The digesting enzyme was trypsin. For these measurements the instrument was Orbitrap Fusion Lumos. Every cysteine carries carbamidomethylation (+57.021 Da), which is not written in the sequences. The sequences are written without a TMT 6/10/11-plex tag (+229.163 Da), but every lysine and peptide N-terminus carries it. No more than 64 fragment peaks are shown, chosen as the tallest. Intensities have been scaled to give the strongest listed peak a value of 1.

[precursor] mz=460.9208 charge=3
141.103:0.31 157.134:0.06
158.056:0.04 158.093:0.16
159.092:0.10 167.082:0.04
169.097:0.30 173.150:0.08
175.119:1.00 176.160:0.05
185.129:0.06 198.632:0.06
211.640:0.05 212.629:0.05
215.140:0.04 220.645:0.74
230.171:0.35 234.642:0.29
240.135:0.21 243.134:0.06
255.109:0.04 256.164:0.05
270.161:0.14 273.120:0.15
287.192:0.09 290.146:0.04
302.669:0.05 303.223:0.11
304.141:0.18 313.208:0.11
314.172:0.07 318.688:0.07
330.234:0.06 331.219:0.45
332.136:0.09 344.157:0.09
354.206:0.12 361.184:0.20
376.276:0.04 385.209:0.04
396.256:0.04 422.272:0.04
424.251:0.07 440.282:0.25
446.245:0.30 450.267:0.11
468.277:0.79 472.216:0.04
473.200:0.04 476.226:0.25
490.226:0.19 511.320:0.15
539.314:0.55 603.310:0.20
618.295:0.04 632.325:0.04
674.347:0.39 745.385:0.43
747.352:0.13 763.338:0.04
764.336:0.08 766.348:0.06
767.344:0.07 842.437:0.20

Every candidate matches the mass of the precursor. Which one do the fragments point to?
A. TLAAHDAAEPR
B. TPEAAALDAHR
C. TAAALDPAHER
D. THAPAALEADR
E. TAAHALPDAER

Option D, THAPAALEADR. In terms of matched b and y ions, the counts are 2 for A, 2 for B, 2 for C, 15 for D and 3 for E.

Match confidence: very strong, 99%
Annotated peaks:
141.103 int(AP-CO)
157.134 int(AL-CO)
158.093 y1-NH3+
169.097 int(AP)
175.119 y1+
185.129 int(AL)
215.140 int(LE-CO)
230.171 intact tag
234.642 b2++
240.135 int(APA)
243.134 int(LE)
256.164 int(AAL)
270.161 b3++
273.120 y2-NH3+
290.146 y2+
303.223 a1+
314.172 int(ALE)
318.688 b4++
331.219 b1+
344.157 y3-NH3+
354.206 b5++
361.184 y3+
385.209 int(AALE)
440.282 a2+
450.267 b2-H2O+
468.277 b2+
472.216 y4-H2O+
473.200 y4-NH3+
490.226 y4+
511.320 a3+
539.314 b3+
603.310 y5+
674.347 y6+
745.385 y7+
842.437 y8+